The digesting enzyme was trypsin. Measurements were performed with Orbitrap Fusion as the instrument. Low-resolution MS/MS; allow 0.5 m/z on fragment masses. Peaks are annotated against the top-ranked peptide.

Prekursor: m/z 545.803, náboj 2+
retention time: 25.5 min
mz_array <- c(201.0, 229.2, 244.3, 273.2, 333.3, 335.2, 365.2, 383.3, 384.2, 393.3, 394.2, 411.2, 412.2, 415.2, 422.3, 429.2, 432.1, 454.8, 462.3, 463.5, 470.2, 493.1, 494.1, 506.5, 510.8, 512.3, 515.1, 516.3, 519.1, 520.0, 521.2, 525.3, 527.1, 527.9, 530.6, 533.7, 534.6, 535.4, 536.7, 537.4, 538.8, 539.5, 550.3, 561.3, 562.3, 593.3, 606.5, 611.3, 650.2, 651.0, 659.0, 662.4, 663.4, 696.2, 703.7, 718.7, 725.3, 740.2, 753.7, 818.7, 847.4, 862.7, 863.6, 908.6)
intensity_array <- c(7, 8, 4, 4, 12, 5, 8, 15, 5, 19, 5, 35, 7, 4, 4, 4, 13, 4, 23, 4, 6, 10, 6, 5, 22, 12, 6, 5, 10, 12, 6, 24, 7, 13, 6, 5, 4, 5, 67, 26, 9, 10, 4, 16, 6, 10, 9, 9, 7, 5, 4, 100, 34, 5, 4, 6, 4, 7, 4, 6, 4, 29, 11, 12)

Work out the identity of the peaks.
* 229.2 = b2 or y2-NH3
* 333.3 = y3
* 411.2 = b4-H2O
* 429.2 = b4
* 462.3 = y4
* 463.5 = y4 M+1
* 512.3 = b5-H2O
* 536.7 = prec-H2O^2+
* 561.3 = y5
* 562.3 = y5 M+1
* 611.3 = b6-H2O
* 662.4 = y6
* 663.4 = y6 M+1

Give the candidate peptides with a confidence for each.
EVSITVESVK (confidence 99%)

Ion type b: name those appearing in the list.
b4.

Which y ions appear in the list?
y3, y4, y5 and y6.

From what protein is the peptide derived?
choloylglycine hydrolase (B2M23_16225, A0AAC9QWC4), residues 146 to 155.